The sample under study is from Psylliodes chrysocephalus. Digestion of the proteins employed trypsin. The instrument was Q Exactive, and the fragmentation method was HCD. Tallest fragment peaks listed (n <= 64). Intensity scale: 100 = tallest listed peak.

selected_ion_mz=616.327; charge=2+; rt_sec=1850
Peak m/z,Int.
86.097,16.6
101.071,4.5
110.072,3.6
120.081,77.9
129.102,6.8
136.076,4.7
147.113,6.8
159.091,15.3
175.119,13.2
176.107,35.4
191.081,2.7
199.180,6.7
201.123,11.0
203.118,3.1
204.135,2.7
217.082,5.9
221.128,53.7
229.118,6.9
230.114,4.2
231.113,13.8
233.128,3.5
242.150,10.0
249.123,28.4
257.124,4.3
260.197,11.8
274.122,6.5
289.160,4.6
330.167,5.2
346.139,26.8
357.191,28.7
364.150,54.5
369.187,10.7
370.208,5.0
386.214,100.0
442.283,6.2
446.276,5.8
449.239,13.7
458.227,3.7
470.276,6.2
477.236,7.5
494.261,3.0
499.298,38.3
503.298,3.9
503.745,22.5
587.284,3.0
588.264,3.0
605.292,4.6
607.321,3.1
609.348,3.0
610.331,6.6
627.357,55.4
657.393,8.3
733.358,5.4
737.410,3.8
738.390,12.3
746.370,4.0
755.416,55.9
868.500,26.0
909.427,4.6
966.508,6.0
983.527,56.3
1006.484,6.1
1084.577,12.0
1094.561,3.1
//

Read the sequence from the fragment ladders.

The 2+ precursor at m/z 616.327 corresponds to a neutral mass of 1230.639 Da.

y ladder as read from the C-terminus, with water plus a proton (19.018) as the base:
y1 175.119: +156.101 = R
y2 289.160: +114.041 = N
y3 386.214: +97.054 = P
y4 499.298: +113.084 = L/I
y5 627.357: +128.059 = Q
y6 755.416: +128.059 = Q
y7 868.500: +113.084 = L/I
y8 983.527: +115.027 = D
y9 1084.577: +101.050 = T
Spacing between the final y ion and MH+: 147.07 = F

Here is the b series, read from the N-terminus and starting from a proton (1.007):
b2 249.123: +248.116 = a gap that could be F + T
b3 364.150: +115.027 = D
b4 477.236: +113.086 = L/I
b5 605.292: +128.056 = Q
b6 733.358: +128.066 = Q

Assigned peptide FTDLQQLPNR, theoretical mass 1230.636 Da. The steps do not tell L from I, so the letters chosen there are not shown by the ladders.

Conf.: 99%
Assignments: Imm-L/I 86.097, Imm-Q 101.071, Imm-F 120.081, y1 175.119, DL-CO internal 201.123, TD internal 217.082, a2 221.128, DL internal 229.118, b2-H2O 231.113, LQ internal 242.150, b2 249.123, QQ internal 257.124, y2 289.160, TDL internal 330.167, b3-H2O 346.139, b3 364.150, y3-NH3 369.187, LQQ internal 370.208, y3 386.214, a4 449.239, TDLQ internal 458.227, b4 477.236, y4 499.298, b5-H2O 587.284, b5-NH3 588.264, b5 605.292, p-H2O 2+ 607.321, y5-NH3 610.331, y5 627.357, b6 733.358, y6-NH3 738.390, y6 755.416, y7 868.500, y8-NH3 966.508, y8 983.527, y9 1084.577